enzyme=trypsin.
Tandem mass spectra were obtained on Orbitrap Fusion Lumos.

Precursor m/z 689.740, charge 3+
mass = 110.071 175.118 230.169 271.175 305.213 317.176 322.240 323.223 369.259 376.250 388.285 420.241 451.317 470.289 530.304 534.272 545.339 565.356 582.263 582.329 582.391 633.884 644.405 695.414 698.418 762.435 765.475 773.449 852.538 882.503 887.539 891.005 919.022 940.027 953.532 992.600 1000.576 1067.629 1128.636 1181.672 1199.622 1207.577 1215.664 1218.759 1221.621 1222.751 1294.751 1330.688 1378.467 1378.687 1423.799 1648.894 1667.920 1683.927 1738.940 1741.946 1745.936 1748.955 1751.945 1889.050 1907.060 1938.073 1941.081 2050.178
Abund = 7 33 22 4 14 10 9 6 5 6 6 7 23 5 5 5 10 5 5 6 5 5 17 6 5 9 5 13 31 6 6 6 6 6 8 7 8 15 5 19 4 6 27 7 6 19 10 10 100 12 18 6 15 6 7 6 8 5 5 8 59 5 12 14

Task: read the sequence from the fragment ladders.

The neutral mass is 2066.198 Da for the 3+ precursor at m/z 689.740.

We read the y series from the C-terminus, starting from water plus a proton (19.018):
y1 175.118: +156.100 = R
y 545.339: +370.221 = a gap, left open
y 644.405: +99.066 = V
y 773.449: +129.044 = E
y 1000.576: +227.127 = a gap that fits A + R, or L/I + N, or Q + V (order open)
y 1128.636: +128.060 = Q
y 1215.664: +87.028 = S
y 1330.688: +115.024 = D
Gap from the last y ion to MH+: 736.52 = K(+304.21) with the terminal +304.21

b ladder, starting at 1.007 for a proton, read from the N-terminus:
b2 852.538: +851.531 = a gap that fits D + K(+304.21), after taking off the terminal +304.21 (order open)
b4 1067.629: +215.091 = a gap that fits N + T, or Q + S (order open)
b5 1181.672: +114.043 = N
b6 1294.751: +113.079 = L/I
b7 1423.799: +129.048 = E

Sequence with mass gaps: (tmtpro)-K(tmtpro)DSQNLEV<gap 370.221>R. L stands for leucine or isoleucine, which have the same mass.

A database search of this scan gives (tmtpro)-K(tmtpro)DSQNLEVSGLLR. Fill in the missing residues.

SGLL weighs 370.222, for the gap of 370.221.
Its calculated mass is 2066.198 Da, and the precursor gives 2066.198.

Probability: 99%
Identified fragments: 175.118 = y1 | 545.339 = y5 | 644.405 = y6 | 773.449 = y7 | 1000.576 = y9 | 1128.636 = y10 | 1215.664 = y11 | 1330.688 = y12 | 369.259 = b1^2 | 852.538 = b2 | 470.289 = b3^2 | 1067.629 = b4 | 1181.672 = b5 | 1294.751 = b6 | 1423.799 = b7 | 271.175 = y2-17 | 582.329 = b5-18^2 | 1648.894 = b10-18 | 305.213 = cleaved tag